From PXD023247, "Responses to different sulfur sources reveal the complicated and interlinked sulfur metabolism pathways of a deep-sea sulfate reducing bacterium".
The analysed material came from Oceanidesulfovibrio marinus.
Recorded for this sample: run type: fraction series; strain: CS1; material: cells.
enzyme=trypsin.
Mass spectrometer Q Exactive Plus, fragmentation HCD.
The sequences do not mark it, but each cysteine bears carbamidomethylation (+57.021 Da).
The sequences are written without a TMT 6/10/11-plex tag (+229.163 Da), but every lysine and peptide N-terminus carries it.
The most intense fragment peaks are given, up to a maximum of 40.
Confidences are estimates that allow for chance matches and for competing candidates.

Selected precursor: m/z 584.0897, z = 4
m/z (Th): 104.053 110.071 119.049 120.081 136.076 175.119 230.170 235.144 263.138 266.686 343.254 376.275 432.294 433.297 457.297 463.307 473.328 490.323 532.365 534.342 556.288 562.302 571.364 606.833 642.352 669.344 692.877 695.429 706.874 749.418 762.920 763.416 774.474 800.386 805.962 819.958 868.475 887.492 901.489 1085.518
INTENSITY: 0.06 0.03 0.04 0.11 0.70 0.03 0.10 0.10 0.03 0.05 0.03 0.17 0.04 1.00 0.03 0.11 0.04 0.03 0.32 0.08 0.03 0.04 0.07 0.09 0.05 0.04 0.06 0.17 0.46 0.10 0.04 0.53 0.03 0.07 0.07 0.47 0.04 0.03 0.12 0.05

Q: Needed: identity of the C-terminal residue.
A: Lysine [K].

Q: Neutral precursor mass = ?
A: Result 2332.330 Da; calc: (m/z − 1.00728) × 4.

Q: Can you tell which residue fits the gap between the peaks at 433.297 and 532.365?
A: The separation is 99.068, consistent with valine (V) at residue mass 99.068.

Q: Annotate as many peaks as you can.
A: y1 = 376.28, y2 = 433.30, y3 = 532.37, y3^2+ = 266.69, y4 = 695.43, b1 = 343.25, b3 = 571.36, b8^2+ = 606.83, b9^2+ = 642.35, b10^2+ = 706.87, b11^2+ = 763.42, b12^2+ = 819.96, b13^2+ = 901.49, YV-CO internal = 235.14, YV internal = 263.14, imm. Y = 136.08, tag ion = 230.17

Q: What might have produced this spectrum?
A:
* LLDLCRPDAEILYVGK (very strong, 99%)

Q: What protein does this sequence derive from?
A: uroporphyrinogen-III C-methyltransferase (cobA, A0ABX6NLR4), residues 40 to 55.

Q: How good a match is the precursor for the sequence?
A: +2.9 ppm, based on a calculated m/z of 584.0880.

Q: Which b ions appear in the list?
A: b1, b3, b8, b9, b10, b11, b12 and b13.

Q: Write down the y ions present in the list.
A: y1, y2, y3 and y4.